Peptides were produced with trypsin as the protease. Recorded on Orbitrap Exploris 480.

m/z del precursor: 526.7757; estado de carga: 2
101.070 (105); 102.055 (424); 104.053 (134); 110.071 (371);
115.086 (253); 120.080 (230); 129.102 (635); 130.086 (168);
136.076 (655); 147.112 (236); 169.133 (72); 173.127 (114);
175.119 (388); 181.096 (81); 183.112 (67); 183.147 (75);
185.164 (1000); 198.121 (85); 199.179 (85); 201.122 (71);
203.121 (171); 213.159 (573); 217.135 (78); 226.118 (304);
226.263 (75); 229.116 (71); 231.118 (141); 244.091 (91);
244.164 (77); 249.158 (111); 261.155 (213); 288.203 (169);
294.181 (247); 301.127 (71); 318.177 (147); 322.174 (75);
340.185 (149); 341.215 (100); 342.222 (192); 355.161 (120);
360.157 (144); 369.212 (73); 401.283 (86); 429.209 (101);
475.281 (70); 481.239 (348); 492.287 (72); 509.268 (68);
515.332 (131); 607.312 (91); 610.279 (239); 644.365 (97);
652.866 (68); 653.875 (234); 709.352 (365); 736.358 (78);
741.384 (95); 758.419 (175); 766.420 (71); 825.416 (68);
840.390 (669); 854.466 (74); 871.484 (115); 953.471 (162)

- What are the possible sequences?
  VLMVEYGNK (high)

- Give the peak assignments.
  [(147.112, "y1"), (261.155, "y2"), (318.177, "y3"), (481.239, "y4"), (610.279, "y5"), (709.352, "y6"), (840.390, "y7"), (953.471, "y8"), (213.159, "b2"), (129.102, "y1-H2O"), (130.086, "y1-NH3"), (185.164, "a2"), (201.122, "VE-CO internal"), (229.116, "VE internal"), (360.157, "MVE internal"), (102.055, "E immonium"), (104.053, "M immonium"), (136.076, "Y immonium")]